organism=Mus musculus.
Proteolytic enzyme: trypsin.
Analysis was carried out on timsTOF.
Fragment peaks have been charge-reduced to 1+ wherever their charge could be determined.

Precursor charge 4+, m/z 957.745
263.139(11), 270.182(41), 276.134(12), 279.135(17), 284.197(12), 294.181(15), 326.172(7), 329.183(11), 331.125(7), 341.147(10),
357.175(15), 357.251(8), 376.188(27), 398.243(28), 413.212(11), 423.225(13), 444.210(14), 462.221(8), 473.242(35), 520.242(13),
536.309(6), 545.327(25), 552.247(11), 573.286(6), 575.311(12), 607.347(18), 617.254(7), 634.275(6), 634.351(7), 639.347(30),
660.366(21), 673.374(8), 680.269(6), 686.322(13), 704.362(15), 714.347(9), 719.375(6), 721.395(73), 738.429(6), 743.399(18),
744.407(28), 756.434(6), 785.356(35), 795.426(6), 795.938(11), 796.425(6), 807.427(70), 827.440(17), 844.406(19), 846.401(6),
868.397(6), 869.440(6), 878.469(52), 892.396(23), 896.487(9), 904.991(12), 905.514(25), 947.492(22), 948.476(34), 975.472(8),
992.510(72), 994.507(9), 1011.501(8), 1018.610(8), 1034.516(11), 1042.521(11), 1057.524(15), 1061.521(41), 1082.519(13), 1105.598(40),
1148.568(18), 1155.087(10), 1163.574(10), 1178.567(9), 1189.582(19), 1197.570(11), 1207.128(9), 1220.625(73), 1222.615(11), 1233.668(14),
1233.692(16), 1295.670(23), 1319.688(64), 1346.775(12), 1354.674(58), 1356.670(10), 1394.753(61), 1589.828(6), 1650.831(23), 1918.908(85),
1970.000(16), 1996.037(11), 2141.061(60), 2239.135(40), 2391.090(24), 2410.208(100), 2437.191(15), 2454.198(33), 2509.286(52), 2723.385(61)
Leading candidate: [Carbamidomethyl]-LVQFQAPHLEEPHLGLESGVGGGVVDLNAFDSTLPK [possible]
Ion assignments: 357.251: y3 | 545.327: y5 | 660.366: y6 | 807.427: y7 | 878.469: y8 | 992.510: y9 | 1105.598: y10 | 1319.688: y12 | 1589.828: y16 | 795.426: y16²⁺ | 270.182: b2 | 398.243: b3 | 673.374: b5 | 744.407: b6 | 1220.625: b10 | 1996.037: b17 | 2239.135: b20 | 1148.568: b21²⁺ | 2410.208: b23 | 2509.286: b24 | 2723.385: b26 | 975.472: y9-NH3 | 1057.524: y22-H2O²⁺ | 1061.521: b19-H2O²⁺ | 1295.670: b25-H2O²⁺ | 276.134: internal QF | 284.197: internal LGL